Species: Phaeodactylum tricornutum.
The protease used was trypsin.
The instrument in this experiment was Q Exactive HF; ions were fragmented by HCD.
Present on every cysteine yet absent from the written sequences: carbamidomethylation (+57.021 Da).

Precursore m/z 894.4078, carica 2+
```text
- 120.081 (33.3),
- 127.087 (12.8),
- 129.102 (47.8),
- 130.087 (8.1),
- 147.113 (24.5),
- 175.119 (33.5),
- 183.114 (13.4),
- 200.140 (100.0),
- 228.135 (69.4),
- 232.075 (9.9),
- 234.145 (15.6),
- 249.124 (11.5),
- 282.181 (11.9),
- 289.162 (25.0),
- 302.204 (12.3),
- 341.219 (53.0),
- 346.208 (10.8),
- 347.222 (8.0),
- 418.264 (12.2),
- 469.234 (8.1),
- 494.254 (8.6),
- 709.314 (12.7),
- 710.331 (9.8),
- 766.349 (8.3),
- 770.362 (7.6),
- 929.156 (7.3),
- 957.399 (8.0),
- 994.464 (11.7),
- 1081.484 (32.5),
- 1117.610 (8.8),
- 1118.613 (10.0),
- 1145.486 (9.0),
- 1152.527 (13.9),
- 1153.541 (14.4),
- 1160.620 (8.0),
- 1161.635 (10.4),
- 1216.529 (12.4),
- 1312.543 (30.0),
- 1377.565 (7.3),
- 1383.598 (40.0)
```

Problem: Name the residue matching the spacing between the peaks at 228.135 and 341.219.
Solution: It works out to 113.084, which fits leucine or isoleucine (L/I) (residue mass 113.084).

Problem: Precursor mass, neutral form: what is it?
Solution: 1786.801 Da, i.e. (m/z − 1.00728) × 2.

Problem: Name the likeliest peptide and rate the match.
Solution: NLLACASTTM(ox)YGAENR [99%]

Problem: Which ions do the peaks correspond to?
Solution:
y1+: 175.119
y2+: 289.162
y10+: 1145.486
y11+: 1216.529
b2+: 228.135
b3+: 341.219
y9-CH4SO+: 994.464
y10-CH4SO+: 1081.484
y11-CH4SO+: 1152.527
y13-CH4SO+: 1383.598
a2+: 200.140
internal AC: 232.075

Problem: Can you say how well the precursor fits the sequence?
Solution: theoretical_mz=894.4062; error=+1.8 ppm.